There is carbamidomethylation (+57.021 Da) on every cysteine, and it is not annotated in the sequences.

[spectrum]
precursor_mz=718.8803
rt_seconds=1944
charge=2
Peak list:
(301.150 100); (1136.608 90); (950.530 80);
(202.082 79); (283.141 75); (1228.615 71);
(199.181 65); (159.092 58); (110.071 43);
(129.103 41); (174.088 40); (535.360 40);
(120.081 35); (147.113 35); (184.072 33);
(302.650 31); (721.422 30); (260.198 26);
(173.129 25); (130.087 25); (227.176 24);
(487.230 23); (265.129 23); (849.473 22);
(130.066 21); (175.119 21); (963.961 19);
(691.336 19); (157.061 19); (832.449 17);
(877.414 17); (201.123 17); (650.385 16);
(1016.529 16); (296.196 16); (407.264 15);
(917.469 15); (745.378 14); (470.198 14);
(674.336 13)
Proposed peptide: NSVWTQADKFLK
Match confidence: firm
Modifications: none | Precursor error: +0.1 ppm | Bond coverage: 10 of 11 | Protein: Gelsolin (EmuJ_000882300, A0A068Y9I0) | Position in protein: 323-334 | Taxon: Echinococcus multilocularis | Precursor neutral mass: 1435.746 Da | Residues the ladder does not order: N1-S2
Matched peaks: 301.15 (b3) | 1136.61 (y9) | 950.53 (y8) | 202.08 (b2) | 283.14 (b3-18) | 159.09 (imm W) | 129.10 (y1-18) | 174.09 (a2) | 535.36 (y4) | 120.08 (imm F) | 147.11 (y1) | 184.07 (b2-18) | 721.42 (y6) | 260.20 (y2) | 130.09 (y1-17) | 487.23 (b4) | 849.47 (y7) | 832.45 (y7-17) | 650.39 (y5) | 407.26 (y3) | 470.20 (b4-17)
Apparently also in the isolation window: LLSLASDSHPDVTAAAEVAER (3+, m/z 718.03): 175.12 (y1) | 227.18 (b2) | 745.38 (y7) | 917.47 (y9) | 1016.53 (y10) | 1228.62 (y12)

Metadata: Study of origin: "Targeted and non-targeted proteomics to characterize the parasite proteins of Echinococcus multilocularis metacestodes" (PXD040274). Sample: Echinococcus multilocularis. The sample: material: metacestode vesicle tissue; method: nanoLC C18, Q Exactive, data-dependent label-free. The proteins were cleaved with trypsin. Fragmentation: HCD.